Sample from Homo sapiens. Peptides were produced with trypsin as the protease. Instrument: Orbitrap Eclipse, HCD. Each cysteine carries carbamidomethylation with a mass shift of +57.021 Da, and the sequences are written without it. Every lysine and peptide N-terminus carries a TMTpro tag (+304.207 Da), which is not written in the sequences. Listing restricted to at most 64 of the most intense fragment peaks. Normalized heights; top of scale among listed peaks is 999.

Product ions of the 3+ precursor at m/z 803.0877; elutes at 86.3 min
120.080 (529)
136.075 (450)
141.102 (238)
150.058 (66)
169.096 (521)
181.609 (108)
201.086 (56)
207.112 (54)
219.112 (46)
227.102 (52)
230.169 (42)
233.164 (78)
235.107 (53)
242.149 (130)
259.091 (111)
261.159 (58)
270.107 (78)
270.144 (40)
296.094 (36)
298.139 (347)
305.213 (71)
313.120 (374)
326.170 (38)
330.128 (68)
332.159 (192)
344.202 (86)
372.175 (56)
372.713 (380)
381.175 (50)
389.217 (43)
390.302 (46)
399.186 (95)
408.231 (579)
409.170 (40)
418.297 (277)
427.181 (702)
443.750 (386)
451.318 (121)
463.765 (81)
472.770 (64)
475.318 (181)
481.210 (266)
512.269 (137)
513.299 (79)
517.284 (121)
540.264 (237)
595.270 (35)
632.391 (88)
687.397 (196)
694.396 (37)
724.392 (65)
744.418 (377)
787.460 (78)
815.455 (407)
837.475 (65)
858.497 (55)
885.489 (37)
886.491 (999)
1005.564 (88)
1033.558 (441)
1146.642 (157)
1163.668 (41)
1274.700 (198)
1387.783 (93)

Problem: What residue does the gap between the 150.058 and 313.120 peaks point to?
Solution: The spacing comes out at 163.062. That corresponds to tyrosine (Y), residue mass 163.063.

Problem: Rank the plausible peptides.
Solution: LGPDGAAFLQIPAEEIPAYM (0.99)

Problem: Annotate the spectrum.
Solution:
* 120.080 = imm F
* 136.075 = imm Y
* 141.102 = internal PA-CO
* 150.058 = y1
* 169.096 = internal PA
* 201.086 = internal AE
* 207.112 = internal AY-CO
* 219.112 = internal AF
* 233.164 = internal FL-CO
* 235.107 = internal AY
* 242.149 = internal LQ
* 259.091 = internal EE
* 261.159 = internal FL
* 270.107 = internal GPD
* 298.139 = internal PAE
* 305.213 = intact tag
* 313.120 = y2
* 330.128 = internal AEE
* 332.159 = internal PAY
* 372.175 = internal EEI
* 389.217 = internal FLQ
* 390.302 = a1
* 418.297 = b1
* 427.181 = internal PAEE
* 475.318 = b2
* 481.210 = y4
* 540.264 = internal PAEEI
* 687.397 = b4
* 744.418 = b5
* 787.460 = a6
* 815.455 = b6
* 858.497 = a7
* 886.491 = b7
* 1005.564 = a8
* 1033.558 = b8
* 1146.642 = b9
* 1274.700 = b10
* 1387.783 = b11